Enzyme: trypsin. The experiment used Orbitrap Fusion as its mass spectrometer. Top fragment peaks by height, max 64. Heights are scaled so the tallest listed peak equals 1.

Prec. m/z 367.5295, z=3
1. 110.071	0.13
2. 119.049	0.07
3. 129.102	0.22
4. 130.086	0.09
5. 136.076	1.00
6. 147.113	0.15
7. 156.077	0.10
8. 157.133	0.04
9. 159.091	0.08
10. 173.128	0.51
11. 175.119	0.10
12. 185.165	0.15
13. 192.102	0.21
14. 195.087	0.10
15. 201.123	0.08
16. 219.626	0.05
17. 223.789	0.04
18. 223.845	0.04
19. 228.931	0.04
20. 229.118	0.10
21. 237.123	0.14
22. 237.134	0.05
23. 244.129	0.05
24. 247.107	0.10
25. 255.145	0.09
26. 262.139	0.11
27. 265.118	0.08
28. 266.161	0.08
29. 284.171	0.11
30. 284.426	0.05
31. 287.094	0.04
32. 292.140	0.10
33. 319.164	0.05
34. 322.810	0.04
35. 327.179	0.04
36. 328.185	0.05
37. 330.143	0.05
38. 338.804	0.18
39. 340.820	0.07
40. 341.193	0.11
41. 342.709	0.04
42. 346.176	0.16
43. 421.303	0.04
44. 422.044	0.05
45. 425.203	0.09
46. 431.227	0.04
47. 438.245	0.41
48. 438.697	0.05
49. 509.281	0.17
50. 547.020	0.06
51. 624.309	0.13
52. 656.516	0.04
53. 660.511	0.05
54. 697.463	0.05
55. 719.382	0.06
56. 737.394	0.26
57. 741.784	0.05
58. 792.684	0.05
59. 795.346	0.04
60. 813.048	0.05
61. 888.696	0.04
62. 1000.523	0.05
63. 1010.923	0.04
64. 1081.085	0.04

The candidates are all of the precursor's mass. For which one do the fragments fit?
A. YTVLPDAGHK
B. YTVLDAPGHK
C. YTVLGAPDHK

Chosen: B (YTVLDAPGHK). b and y ions matched in the spectrum: 6 for A, 10 for B and 5 for C.

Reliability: firm
Fragment annotation:
110.071 Imm-H
129.102 y_1-H2O
130.086 y_1-NH3
136.076 Imm-Y
147.113 y_1
173.128 internal TV-CO
195.087 internal GH
201.123 internal TV
219.626 y_4 2+
229.118 internal LD
237.123 a_2
247.107 b_2-H2O
255.145 y_5 2+
265.118 b_2
266.161 y_2-H2O
284.171 y_2
292.140 internal PGH
328.185 internal VLD
341.193 y_3
346.176 b_3-H2O
438.245 y_4
509.281 y_5
624.309 y_6
719.382 y_7-H2O
737.394 y_7